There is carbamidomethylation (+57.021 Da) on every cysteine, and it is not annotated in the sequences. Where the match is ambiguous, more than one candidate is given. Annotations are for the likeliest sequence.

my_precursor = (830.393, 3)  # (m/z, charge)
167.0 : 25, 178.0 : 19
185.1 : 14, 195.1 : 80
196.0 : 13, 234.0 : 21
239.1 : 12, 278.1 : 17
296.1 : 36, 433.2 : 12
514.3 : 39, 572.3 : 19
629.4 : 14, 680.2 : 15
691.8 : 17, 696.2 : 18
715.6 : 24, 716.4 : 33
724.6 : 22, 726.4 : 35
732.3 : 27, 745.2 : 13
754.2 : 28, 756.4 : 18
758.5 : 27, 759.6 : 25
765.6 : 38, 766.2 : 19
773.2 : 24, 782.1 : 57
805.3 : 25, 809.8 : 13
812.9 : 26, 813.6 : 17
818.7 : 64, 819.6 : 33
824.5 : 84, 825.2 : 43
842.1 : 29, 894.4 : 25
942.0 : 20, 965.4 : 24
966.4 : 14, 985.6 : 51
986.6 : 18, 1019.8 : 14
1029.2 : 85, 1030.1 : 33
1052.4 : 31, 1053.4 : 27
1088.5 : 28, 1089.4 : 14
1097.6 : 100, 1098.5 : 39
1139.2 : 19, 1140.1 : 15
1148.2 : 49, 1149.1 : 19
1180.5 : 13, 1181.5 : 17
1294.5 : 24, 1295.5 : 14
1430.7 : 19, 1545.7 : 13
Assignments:
m/z 185.1: y1
m/z 514.3: y4
m/z 629.4: y5
m/z 758.5: y6
m/z 894.4: y7
m/z 965.4: y8
m/z 1052.4: y9
m/z 1180.5: y10
m/z 1294.5: y11
m/z 1430.7: y12
m/z 1545.7: y13
m/z 842.1: y14 2+
m/z 942.0: y16 2+
m/z 985.6: y17 2+
m/z 1029.2: y18 2+
m/z 1097.6: y19 2+
m/z 732.3: y19 3+
m/z 1148.2: y20 2+
m/z 765.6: y20 3+
m/z 195.1: b2
m/z 296.1: b3
m/z 433.2: b4
m/z 1139.2: y20-H2O 2+
m/z 278.1: b3-H2O
m/z 167.0: a2 or y1-H2O
m/z 1088.5: b20 2+ or y19-H2O 2+
m/z 824.5: p-H2O 3+
m/z 966.4: y8 isotope
m/z 1295.5: y11 isotope
Putative peptide: GHTHSSAEHDK(+8)NQSAK(+8)EDVTER(+10)
How sure: confident, 99%
Mods: a heavy SILAC label on K11, a heavy SILAC label on K16 and a heavy SILAC label on R22
Calculated mass: 2488.1537 Da
Intensity explained: 53%
Bonds covered: 17 of 21
Protein match: Sex comb on midleg-like protein 2 (SCML2, Q9UQR0)
Taxon: Homo sapiens
Order taken from the database: G1-H2, A7-E8, V19-E21

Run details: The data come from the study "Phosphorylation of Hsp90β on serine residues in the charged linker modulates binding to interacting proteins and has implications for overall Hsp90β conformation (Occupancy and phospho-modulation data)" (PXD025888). The sample is from Homo sapiens. The instrument was Orbitrap Fusion. The fragment scans are low resolution (about ±0.5 m/z).